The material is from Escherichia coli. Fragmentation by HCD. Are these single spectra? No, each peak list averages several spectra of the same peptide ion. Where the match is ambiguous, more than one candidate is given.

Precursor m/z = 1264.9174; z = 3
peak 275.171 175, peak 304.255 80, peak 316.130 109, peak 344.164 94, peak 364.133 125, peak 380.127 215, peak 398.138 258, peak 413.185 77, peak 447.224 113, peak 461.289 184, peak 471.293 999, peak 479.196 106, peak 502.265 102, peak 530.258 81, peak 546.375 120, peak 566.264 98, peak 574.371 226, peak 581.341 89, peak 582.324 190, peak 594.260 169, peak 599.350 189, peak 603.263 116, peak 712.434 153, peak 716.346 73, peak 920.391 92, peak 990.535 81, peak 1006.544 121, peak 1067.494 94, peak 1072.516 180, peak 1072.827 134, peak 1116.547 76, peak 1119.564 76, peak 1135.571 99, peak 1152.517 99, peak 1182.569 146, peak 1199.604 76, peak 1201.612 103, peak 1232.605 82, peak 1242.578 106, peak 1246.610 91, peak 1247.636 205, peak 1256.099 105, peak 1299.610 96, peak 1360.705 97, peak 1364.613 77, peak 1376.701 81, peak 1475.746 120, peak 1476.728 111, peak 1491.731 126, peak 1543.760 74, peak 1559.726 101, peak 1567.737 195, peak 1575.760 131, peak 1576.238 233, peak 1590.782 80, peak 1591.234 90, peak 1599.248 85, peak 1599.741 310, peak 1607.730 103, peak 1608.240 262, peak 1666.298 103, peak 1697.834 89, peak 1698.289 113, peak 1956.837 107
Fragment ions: 275.171 y3, 344.164 int(M[Oxidation]PV), 380.127 b3-18, 398.138 b3, 471.293 y5, 530.258 b5-64, 566.264 a5, 582.324 y6-17, 594.260 b5, 599.350 y6, 603.263 int(PMM[Oxidation]NI), 712.434 y7, 716.346 int(PMM[Oxidation]NII), 990.535 y9, 1119.564 y10, 1242.578 y23(2+), 1247.636 y11, 1360.705 y12, 1475.746 y13, 1476.728 y13 13C, 1591.234 y29-18(2+), 1666.298 y31-64(2+), 1698.289 y31(2+)
First choice: YSM[Oxidation]PVPMM[Oxidation]NIIN[Deamidated]GGEHADNNVDIQEFMIQPVGAK
Chance of being right: 35%
Also possible: YSM[Oxidation]PVPM[Oxidation]MNIIN[Deamidated]GGEHADNNVDIQEFMIQPVGAK (prob. 35%); YSMPVPM[Oxidation]M[Oxidation]NIIN[Deamidated]GGEHADNNVDIQEFMIQPVGAK (prob. 5%); YSM[Oxidation]PVPMMNIIN[Deamidated]GGEHADNNVDIQEFM[Oxidation]IQPVGAK (prob. 5%); other (prob. 20%)
Same sequence; the site is what is uncertain.
Organism: Escherichia coli